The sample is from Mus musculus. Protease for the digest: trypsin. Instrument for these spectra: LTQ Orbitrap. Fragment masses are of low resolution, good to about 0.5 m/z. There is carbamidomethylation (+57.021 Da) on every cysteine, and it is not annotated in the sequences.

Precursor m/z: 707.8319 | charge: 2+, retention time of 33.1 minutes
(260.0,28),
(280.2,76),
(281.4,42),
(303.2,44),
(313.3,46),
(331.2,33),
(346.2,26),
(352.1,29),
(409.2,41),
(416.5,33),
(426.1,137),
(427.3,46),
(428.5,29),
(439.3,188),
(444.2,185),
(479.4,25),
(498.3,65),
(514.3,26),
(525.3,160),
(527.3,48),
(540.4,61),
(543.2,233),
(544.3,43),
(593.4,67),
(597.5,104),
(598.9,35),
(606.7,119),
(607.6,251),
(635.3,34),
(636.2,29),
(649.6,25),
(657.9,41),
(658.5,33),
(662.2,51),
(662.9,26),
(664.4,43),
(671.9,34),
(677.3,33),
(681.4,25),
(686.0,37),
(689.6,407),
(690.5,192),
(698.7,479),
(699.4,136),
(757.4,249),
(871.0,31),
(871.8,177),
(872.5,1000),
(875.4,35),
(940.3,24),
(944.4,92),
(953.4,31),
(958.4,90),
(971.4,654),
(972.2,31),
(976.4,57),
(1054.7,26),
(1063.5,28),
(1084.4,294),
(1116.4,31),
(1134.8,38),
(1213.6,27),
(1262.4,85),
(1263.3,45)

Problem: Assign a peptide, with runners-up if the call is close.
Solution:
1. SDGALVDCGTSAQK(+6.02) - 99%

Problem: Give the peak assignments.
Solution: y8+ at 872.5, y9+ at 971.4, precursor-H2O++ at 698.7, y10+ at 1084.4, y7+ at 757.4, b6+ at 543.2, y4+ at 439.3, b5+ at 444.2, b6-H2O+ at 525.3, b5-H2O+ at 426.1, y12++ at 606.7, y6+ at 597.5, b10-H2O+ at 958.4, b13+ at 1262.4, y5+ at 540.4, b10+ at 976.4, b4-H2O+ at 313.3, b13+ isotope at 1263.3, a4+ at 303.2, b6+ isotope at 544.3, y13++ at 664.4, b9+ at 875.4, b7+ at 658.5, b4+ at 331.2, b12-H2O+ at 1116.4, y3+ at 352.1, b3+ at 260.0, b11+ at 1063.5

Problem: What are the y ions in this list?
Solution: y3, y4, y5, y6, y7, y8, y9, y10, y12 and y13.